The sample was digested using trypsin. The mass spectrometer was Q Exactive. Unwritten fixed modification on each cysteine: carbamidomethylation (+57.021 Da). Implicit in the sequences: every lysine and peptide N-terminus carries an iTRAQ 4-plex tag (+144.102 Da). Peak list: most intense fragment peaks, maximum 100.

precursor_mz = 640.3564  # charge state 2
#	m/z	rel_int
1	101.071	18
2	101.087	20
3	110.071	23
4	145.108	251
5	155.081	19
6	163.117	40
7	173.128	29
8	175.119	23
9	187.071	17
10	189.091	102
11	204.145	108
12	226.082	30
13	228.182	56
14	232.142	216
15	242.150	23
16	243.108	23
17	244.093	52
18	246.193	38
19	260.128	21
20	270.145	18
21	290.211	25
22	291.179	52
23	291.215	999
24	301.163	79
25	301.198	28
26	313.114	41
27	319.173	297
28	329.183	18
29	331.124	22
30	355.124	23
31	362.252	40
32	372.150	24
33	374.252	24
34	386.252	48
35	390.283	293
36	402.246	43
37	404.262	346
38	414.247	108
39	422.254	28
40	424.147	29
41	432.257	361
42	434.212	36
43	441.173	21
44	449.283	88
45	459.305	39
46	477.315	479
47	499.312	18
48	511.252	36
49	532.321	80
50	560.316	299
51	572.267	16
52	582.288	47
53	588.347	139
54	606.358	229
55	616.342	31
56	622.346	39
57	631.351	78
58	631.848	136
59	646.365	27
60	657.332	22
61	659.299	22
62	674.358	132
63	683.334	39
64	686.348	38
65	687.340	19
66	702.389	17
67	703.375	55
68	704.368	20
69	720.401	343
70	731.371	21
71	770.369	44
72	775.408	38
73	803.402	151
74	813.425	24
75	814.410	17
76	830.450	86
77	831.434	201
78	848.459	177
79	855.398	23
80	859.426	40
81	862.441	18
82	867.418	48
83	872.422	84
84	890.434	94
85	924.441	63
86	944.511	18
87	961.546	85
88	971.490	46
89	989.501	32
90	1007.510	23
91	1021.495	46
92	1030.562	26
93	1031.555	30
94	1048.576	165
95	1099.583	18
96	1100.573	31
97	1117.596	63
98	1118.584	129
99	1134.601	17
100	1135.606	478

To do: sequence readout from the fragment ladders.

Converting the precursor at m/z 640.3564 (2+) to neutral mass gives 1278.698 Da.

y series, C-terminal residue first, counted from water plus a proton (19.018):
y1 291.215: +272.197 = K(+144.10)
y2 390.283: +99.068 = V
y3 477.315: +87.032 = S
y4 606.358: +129.043 = E
y5 720.401: +114.043 = N
y6 848.459: +128.058 = Q
y7 961.546: +113.087 = L/I
y8 1048.576: +87.030 = S
Going from the last y ion to the whole peptide (MH+): 231.13 = S with the terminal +144.10

From the N-terminus, the b series, with one proton (1.007) as its origin:
b1 232.142: +231.135 = S with the terminal +144.10
b2 319.173: +87.031 = S
b3 432.257: +113.084 = L/I
b4 560.316: +128.059 = Q
b5 674.358: +114.042 = N
b6 803.402: +129.044 = E
b7 890.434: +87.032 = S
b8 989.501: +99.067 = V
Delta (MH+ - H2O - last b): 272.19 = K(+144.10)

The match is the peptide SSLQNESVK. Its calculated mass is 1278.702 Da. The ladders do not distinguish L from I.

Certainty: 99%
Assignments: imm Q 101.071; cleaved tag 145.108; a1 204.145; NE-18 internal 226.082; b1 232.142; LQ internal 242.150; QN internal 243.108; NE internal 244.093; a2 291.179; y1 291.215; b2-18 301.163; NES-18 internal 313.114; b2 319.173; SLQ internal 329.183; NES internal 331.124; QNE internal 372.150; y2 390.283; a3 404.262; b3-18 414.247; b3 432.257; y3-18 459.305; y3 477.315; a4 532.321; b4 560.316; y4-18 588.347; y4 606.358; precursor-18^2 631.351; precursor-17^2 631.848; a5 646.365; b5-17 657.332; b5 674.358; y5-18 702.389; y5-17 703.375; y5 720.401; a6 775.408; b6 803.402; y6-18 830.450; y6-17 831.434; y6 848.459; a7 862.441; b7-18 872.422; b7 890.434; y7-17 944.511; y7 961.546; b8-18 971.490; b8 989.501; y8-18 1030.562; y8-17 1031.555; y8 1048.576